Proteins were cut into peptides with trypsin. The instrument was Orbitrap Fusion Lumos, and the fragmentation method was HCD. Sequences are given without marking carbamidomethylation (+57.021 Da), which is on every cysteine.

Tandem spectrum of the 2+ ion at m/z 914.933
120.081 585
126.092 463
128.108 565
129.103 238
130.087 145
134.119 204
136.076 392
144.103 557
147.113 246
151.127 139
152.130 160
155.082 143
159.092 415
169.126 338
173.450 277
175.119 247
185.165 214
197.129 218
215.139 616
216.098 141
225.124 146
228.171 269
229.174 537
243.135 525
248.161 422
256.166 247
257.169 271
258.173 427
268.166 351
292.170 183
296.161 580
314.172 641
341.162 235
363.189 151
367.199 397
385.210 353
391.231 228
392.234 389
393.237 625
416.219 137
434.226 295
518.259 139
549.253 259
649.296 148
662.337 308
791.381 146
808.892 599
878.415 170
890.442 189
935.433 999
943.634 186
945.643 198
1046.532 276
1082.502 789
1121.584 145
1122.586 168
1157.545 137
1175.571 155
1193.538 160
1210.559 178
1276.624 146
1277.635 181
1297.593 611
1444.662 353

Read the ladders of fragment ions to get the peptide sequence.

The neutral mass is 1827.851 Da for the 2+ precursor at m/z 914.933.

Reading from the C-terminal end, the y series starts at water plus a proton (19.018):
y1 147.113: +128.095 = K
y2 248.161: +101.048 = T
y3 363.189: +115.028 = D
y4 434.226: +71.037 = A
y5 549.253: +115.027 = D
y6 662.337: +113.084 = L/I
y7 791.381: +129.044 = E
y8 878.415: +87.034 = S
y9 935.433: +57.018 = G
y10 1082.502: +147.069 = F
y11 1210.559: +128.057 = Q
y12 1297.593: +87.034 = S
y13 1444.662: +147.069 = F
From the last y ion up to MH+: 384.20 = a stretch that the mass alone does not identify

We read the b series from the N-terminus, starting from a proton (1.007):
b2 243.135: +242.128 = possibly E + L/I, or K + N
b3 314.172: +71.037 = A
b4 385.210: +71.038 = A

These singly charged ions give only part of the sequence: [242.128]AAFSQFGSELDADTK. Leu and Ile weigh the same, so both are written L.

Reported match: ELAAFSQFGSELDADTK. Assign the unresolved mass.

The gap of 242.128 is EL, calculated 242.127.
The whole peptide comes to 1827.853 Da, against 1827.851 measured.

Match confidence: 99%
Matched peaks:
ion	m/z
y(9)	935.433
y(10)	1082.502
b(3)	314.172
a(2)	215.139
y(12)	1297.593
immonium F	120.081
b(3)-H2O	296.161
b(2)	243.135
y(2)	248.161
b(4)-H2O	367.199
b(4)	385.210
y(13)	1444.662
y(6)	662.337
y(4)	434.226
y(5)	549.253
int LAA	256.166
y(1)	147.113
y(1)-H2O	129.103
y(11)	1210.559
y(8)	878.415
y(11)-NH3	1193.538
y(3)	363.189
y(12)++	649.296
b(2)-H2O	225.124
y(7)	791.381
y(1)-NH3	130.087
int SQ	216.098
y(4)-H2O	416.219